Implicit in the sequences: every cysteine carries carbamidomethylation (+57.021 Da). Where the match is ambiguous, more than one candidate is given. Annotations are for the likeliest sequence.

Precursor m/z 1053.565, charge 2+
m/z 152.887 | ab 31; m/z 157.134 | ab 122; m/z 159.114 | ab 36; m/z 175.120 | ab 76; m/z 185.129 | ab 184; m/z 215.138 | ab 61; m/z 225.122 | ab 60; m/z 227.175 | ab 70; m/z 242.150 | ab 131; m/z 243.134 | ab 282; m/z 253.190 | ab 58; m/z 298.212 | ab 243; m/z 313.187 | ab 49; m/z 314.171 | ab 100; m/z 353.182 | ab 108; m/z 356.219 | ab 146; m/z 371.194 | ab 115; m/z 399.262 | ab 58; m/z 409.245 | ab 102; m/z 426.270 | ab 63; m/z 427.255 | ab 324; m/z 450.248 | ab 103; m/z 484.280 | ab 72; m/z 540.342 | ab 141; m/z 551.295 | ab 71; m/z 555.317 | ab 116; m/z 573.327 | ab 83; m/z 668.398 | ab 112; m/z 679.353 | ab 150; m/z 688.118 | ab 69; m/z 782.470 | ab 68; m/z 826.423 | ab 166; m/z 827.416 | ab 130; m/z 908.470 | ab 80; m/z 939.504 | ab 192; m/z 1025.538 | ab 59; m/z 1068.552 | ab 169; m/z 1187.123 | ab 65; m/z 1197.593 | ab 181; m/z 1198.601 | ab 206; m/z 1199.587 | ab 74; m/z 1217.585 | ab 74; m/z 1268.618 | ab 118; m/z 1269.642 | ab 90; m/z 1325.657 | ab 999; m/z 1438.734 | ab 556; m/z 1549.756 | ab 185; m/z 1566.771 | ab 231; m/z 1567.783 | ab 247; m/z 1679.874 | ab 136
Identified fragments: {"175.120": "y1 +R", "450.248": "y3 +FQ", "551.295": "y4 +T", "679.353": "y5 +Q", "826.423": "y6 +F", "939.504": "y7 +L", "1068.552": "y8 +E", "1197.593": "y9 +E", "1268.618": "y10 +A", "1325.657": "y11 +G", "1438.734": "y12 +L", "1679.874": "y14 +LQ", "185.129": "b2 +AL", "298.212": "b3 +L", "427.255": "b4 +E", "540.342": "b5 +L", "668.398": "b6 +Q", "1549.756": "y13-17", "409.245": "b4-18", "157.134": "a2", "399.262": "a4", "215.138": "internal LE-28", "225.122": "internal LE-18", "227.175": "internal LL", "242.150": "internal LQ", "243.134": "internal LE", "353.182": "internal ELQ-18", "356.219": "internal LLE", "371.194": "internal ELQ", "484.280": "internal LELQ", "1198.601": "y9 iso1"}
Shortlist:
1. ALLELQLGAEELFQTFQR: confident, 99%
PTMs: none
Formula: C96H152N24O29
Calculated mass: 2105.1157 Da
Share of listed intensity explained: 77%
Cleavages seen: 15 of 17
Measured neutral mass: 2105.115 Da

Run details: Protease: trypsin. Fragmentation = HCD.